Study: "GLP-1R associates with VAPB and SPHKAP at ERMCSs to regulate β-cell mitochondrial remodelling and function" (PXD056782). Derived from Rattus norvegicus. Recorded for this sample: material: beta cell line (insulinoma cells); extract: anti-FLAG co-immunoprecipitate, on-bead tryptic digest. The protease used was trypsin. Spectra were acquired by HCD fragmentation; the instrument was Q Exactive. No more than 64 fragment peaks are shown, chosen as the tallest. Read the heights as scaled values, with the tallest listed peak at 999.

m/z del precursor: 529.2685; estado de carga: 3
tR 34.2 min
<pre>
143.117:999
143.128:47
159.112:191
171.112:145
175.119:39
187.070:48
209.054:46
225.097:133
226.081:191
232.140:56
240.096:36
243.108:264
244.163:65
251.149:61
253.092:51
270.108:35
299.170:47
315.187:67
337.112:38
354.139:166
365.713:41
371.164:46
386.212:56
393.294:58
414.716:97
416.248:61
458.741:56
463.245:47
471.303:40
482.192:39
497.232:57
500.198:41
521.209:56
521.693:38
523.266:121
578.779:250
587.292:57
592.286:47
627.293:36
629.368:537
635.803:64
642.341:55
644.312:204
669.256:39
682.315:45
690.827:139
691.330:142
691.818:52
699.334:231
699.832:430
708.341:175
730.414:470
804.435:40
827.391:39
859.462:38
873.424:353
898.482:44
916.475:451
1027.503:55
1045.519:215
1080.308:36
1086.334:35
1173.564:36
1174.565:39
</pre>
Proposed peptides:
* GIQNQEGETTGARPK (prob. 0.99)
Molecular formula: C64H108N22O25
Calculated mass: 1584.7856 Da
Error: -1.2 ppm
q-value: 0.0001
Observed mass: 1584.784 Da
Order not shown by the fragments: G1-I2, T10-G11, A12-R13, P14-K15
Explained peaks: 143.12: a2, 629.37: y6, 730.41: y7, 916.48: y9, 699.83: y13-NH3++, 243.11: int(QN), 578.78: y11-NH3++, 699.33: y13-H2O++, 1045.52: y10, 644.31: y12++, 708.34: y13++, 171.11: b2, 523.27: y10++, 315.19: y6++, 244.16: y2, 635.80: y12-NH3++, 587.29: y11++, 386.21: int(TGAR), 458.74: y9++, 1027.50: y10-H2O, 187.07: int(EG), 299.17: b3, 371.16: int(QNQ), 365.71: y7++, 471.30: y4, 1174.57: y11 isotope, 859.46: y8, 1173.56: y11